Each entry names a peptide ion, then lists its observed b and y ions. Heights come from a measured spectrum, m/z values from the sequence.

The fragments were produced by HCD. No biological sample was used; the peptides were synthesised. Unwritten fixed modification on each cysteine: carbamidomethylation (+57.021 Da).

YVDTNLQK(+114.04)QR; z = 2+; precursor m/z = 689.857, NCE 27
1116.576  999 <y(8)>
673.374  490 <y(4)>
263.139  360 <b(2)>
558.791  340 <y(8)++>
545.315  320 <y(3)>
1001.549  320 <y(7)>
900.501  290 <y(6)>
786.458  280 <y(5)>
303.178  200 <y(2)>
378.166  140 <b(3)>
175.119  130 <y(1)>
706.341  80 <b(6)>
450.754  70 <y(6)++>
608.326  70 <y(9)++>
501.278  60 <y(7)++>
479.214  50 <b(4)>

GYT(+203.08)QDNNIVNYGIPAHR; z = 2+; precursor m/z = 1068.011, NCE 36
480.268  999 <y(4)>
1026.548  519 <y(9)>
927.480  440 <y(8)>
650.373  250 <y(6)>
175.119  150 <y(1)>
312.178  130 <y(2)>
1367.718  120 <y(12)>
1482.745  120 <y(13)>
1139.632  100 <y(10)>
813.437  90 <y(7)>
221.092  50 <b(2)>
593.352  50 <y(5)>
1253.675  40 <y(11)>

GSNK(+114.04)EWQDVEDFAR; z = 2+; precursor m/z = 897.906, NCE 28
1165.527  999 <y(9)>
1294.570  609 <y(10)>
979.448  599 <y(8)>
851.389  529 <y(7)>
637.294  310 <y(5)>
630.284  270 <b(5)>
736.362  270 <y(6)>
501.242  250 <b(4)>
393.224  230 <y(3)>
768.857  230 <y(11)++>
508.251  210 <y(4)>
816.363  180 <b(6)>
825.879  150 <y(12)++>
869.395  130 <y(13)++>
175.119  110 <y(1)>
246.156  100 <y(2)>
944.422  100 <b(7)>
1059.449  70 <b(8)>
1158.517  60 <b(9)>
1287.560  30 <b(10)>
1402.587  30 <b(11)>
1536.708  30 <y(11)>
259.104  20 <b(3)>

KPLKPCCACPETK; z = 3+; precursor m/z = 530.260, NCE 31
730.838  999 <y(12)++>
1122.438  529 <y(9)>
625.770  260 <y(10)++>
248.160  230 <y(2)>
561.722  140 <y(9)++>
339.239  120 <b(3)>
474.256  120 <y(4)>
682.312  100 <y(11)++>
147.113  70 <y(1)>
634.286  70 <y(5)>
558.262  60 <b(9)++>
671.309  60 <b(11)++>
705.324  60 <y(6)>
865.354  50 <y(7)>
721.833  40 <b(12)++>
478.246  30 <b(8)++>
1025.385  30 <y(8)>
1250.533  30 <y(10)>
226.155  20 <b(2)>
955.485  20 <b(8)>
1115.516  20 <b(9)>
442.728  10 <b(7)++>
467.334  10 <b(4)>

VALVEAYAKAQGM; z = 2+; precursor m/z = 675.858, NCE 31
284.197  999 <b(3)>
968.451  669 <y(9)>
171.113  519 <b(2)>
839.408  470 <y(8)>
768.371  440 <y(7)>
605.308  340 <y(6)>
534.270  330 <y(5)>
1067.519  260 <y(10)>
383.265  160 <b(4)>
207.080  120 <y(2)>
150.058  110 <y(1)>
512.308  90 <b(5)>
583.345  70 <b(6)>
406.175  60 <y(4)>
1016.578  50 <b(10)>
1144.636  50 <b(11)>
1180.603  50 <y(11)>
335.138  30 <y(3)>

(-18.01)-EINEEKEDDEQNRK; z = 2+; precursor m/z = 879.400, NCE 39
1033.454  999 <y(8)>
339.166  919 <b(3)>
674.358  629 <y(5)>
904.412  559 <y(7)>
789.385  490 <y(6)>
1161.549  400 <y(9)>
225.123  310 <b(2)>
468.209  290 <b(4)>
545.315  290 <y(4)>
1290.592  170 <y(10)>
581.278  140 <y(9)++>
417.257  110 <y(3)>
303.214  90 <y(2)>
517.231  60 <y(8)++>
854.389  60 <b(7)>
645.800  50 <y(10)++>
1084.443  40 <b(9)>
1419.635  40 <y(11)>
806.348  30 <b(13)++>
969.416  30 <b(8)>

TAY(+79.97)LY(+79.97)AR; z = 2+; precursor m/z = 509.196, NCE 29
845.299  999 <y(5)>
602.270  420 <y(4)>
458.672  360 <y(6)++>
173.092  300 <b(2)>
489.186  240 <y(3)>
423.153  150 <y(5)++>
916.337  140 <y(6)>
175.119  130 <y(1)>
416.122  120 <b(3)>
246.156  50 <y(2)>
529.206  20 <b(4)>